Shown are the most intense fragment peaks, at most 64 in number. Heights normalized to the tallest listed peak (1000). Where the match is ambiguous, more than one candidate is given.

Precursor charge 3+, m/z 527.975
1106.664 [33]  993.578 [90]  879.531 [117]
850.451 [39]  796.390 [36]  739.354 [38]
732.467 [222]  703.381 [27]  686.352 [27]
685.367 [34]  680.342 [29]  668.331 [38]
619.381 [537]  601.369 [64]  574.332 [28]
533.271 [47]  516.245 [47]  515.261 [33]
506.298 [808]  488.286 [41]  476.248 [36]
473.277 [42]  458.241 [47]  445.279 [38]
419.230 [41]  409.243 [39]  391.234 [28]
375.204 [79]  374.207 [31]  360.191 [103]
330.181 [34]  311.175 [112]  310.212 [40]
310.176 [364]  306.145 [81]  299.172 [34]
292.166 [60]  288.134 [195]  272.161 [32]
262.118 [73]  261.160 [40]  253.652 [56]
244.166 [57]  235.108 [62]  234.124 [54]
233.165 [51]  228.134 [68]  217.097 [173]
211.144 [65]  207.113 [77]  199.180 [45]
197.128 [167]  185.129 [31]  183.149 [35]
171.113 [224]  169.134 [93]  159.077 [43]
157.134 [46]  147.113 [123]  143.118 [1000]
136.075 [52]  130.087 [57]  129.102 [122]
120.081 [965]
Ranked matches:
- GIFSALNFILPVYK (confident)
Calculated mass: 1580.8967 Da
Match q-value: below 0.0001
From protein: Phosphoenolpyruvate carboxykinase (ATP) (pckA, A0ABY0UZJ8)
Residues: 202-215
Residues whose order the peaks leave open: G1-I2, F3-A5
Interpreted peaks: 120.081 [F immonium], 129.102 [y1-H2O+], 130.087 [y1-NH3+], 136.075 [Y immonium], 143.118 [a2+], 147.113 [y1+], 157.134 [int AL-CO], 159.077 [int SA], 169.134 [int PV-CO], 171.113 [b2+], 183.149 [int LP-CO], 185.129 [int AL], 197.128 [int PV], 207.113 [int FS-CO], 211.144 [int LP], 217.097 [int FS-H2O], 228.134 [int LN], 233.165 [int IF-CO], 234.124 [int NF-CO], 235.108 [int FS], 253.652 [y4++], 261.160 [int IF], 262.118 [int NF], 272.161 [int SAL], 288.134 [int FSA-H2O], 292.166 [y2-H2O+], 299.172 [int ALN], 306.145 [int FSA], 310.176 [y2+], 310.212 [int LPV], 360.191 [int PVY], 375.204 [int LNF], 391.234 [y3-H2O+], 409.243 [y3+], 419.230 [int IFSA], 458.241 [b5-H2O+], 473.277 [int LPVY], 476.248 [b5+], 488.286 [y4-H2O+], 506.298 [y4+], 619.381 [y5+], 685.367 [b7-H2O+], 686.352 [b7-NH3+], 703.381 [b7+], 732.467 [y6+], 850.451 [b8+], 879.531 [y7+], 993.578 [y8+], 1106.664 [y9+]

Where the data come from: The origin of the sample is Maribacter sp. MAR_2009_72. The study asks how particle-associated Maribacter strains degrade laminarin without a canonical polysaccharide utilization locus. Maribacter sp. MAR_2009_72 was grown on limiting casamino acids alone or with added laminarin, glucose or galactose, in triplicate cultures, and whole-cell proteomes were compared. Experimental condition: strain: MAR_2009_72 (DSM 29384); material: cells; medium: HaHa_100V with 0.3 g/L casamino acids; treatment: galactose; dose: 2 g/L; time: harvest at OD600 0.25. Proteins were cut into peptides with trypsin. Acquired on Q Exactive HF with HCD.